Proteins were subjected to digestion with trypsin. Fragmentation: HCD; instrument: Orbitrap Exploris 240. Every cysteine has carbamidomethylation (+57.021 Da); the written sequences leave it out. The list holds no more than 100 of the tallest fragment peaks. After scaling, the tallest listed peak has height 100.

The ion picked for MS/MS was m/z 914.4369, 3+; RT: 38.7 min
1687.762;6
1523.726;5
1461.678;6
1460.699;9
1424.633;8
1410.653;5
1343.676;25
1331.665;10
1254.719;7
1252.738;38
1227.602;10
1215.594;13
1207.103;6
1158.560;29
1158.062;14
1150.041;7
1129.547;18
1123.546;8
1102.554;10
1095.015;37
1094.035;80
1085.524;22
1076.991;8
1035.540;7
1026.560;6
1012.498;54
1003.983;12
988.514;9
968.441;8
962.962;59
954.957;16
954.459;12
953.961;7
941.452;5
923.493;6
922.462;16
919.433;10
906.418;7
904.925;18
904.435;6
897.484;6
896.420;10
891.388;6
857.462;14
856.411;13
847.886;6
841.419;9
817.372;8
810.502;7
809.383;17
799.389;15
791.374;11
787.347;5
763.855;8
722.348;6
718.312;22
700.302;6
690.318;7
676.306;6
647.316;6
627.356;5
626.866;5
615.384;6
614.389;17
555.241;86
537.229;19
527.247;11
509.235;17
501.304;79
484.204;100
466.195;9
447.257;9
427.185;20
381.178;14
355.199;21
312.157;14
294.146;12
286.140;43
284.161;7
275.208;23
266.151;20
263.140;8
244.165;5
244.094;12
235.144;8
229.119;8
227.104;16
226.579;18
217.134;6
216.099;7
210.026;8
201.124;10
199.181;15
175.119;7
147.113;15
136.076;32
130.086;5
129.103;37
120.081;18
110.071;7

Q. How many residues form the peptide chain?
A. A total of 24 residues.

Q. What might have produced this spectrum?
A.
* [Gln->pyro-Glu]-QSLDGAYVVNNHETQNMNELPEKK [very strong]

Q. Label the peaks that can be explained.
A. b5 = 484.204; b6 = 555.241; y18++ = 1094.035; y4 = 501.304; y16++ = 962.962; y17++ = 1012.498; internal-LDG = 286.140; y1-H2O = 129.103; immonium Y = 136.076; y20++ isotope = 1158.560; y2 = 275.208; y9-NH3 = 1085.524; b7 = 718.312; internal-PEK = 355.199; b4 = 427.185; b6-H2O = 537.229; y15-NH3++ = 904.925; y19++ = 1129.547; y5 = 614.389; internal-PE = 227.104; y16-NH3++ isotope = 954.957; y13++ = 799.389; y1 = 147.113; b3 = 312.157; y7 = 857.462; y20++ = 1158.062; y14++ = 856.411; b3-H2O = 294.146; y17-NH3++ = 1003.983; internal-NE = 244.094; y16-NH3++ = 954.459; a6 = 527.247; y9 = 1102.554; internal-SL = 201.124; y11 = 1331.665; b5-H2O = 466.195; y8 = 988.514; y12 = 1460.699; b8 = 817.372; internal-YV = 263.140; internal-LD = 229.119; internal-YV-CO = 235.144; y16-H2O++ = 953.961; a3 = 284.161; internal-NE-CO = 216.099; immonium H = 110.071; b7-H2O = 700.302; y15-H2O++ = 904.435; y14-NH3++ = 847.886; y12-NH3++ = 722.348; y1-NH3 = 130.086